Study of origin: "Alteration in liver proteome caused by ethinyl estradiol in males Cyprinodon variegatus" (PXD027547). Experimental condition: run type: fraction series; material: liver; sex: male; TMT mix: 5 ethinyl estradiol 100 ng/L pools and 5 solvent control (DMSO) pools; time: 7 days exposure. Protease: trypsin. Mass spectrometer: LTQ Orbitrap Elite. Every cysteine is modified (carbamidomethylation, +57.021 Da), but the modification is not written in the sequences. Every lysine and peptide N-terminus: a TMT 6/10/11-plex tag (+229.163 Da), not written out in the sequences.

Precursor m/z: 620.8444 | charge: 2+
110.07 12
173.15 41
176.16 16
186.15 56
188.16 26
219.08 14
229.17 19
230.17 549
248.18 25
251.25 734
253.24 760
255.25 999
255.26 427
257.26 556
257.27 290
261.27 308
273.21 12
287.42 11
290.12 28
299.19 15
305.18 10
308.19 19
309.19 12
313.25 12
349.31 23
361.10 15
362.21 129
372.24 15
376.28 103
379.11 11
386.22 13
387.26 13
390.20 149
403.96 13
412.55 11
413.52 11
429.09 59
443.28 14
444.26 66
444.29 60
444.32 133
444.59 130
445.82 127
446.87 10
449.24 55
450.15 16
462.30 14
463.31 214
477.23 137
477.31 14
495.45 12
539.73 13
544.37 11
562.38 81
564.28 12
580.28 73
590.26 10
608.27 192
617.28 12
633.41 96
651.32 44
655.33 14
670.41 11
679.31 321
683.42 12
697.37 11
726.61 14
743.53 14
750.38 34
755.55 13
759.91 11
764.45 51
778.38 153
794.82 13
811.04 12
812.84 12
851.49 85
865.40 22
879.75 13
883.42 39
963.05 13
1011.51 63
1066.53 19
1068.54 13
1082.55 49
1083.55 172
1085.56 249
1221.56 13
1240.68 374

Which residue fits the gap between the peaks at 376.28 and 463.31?
Between the peaks lies a gap of 87.03, matching serine (S), for which the residue mass is 87.03.

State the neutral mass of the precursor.
Take the m/z, subtract 1.00728, multiply what remains by 2, and you get 1239.674 Da.

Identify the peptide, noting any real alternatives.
{"CSMAVSK": "99%"}

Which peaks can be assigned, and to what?
y1 +K (376.28) | y2 +S (463.31) | y3 +V (562.38) | y4 +A (633.41) | y5 +M (764.45) | y6 +S (851.49) | b1 +C (390.20) | b2 +S (477.23) | b3 +M (608.27) | b4 +A (679.31) | b5 +V (778.38) | b6 +S (865.40) | y3-H2O (544.37) | b3-H2O (590.26) | a1 (362.21) | a2 (449.24) | a3 (580.28) | a4 (651.32) | a5 (750.38) | prec (1240.68) | int. SMA (290.12) | tag ion (230.17)

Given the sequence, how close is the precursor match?
The mass error is +1.7 ppm, as the calculated m/z is 620.8433.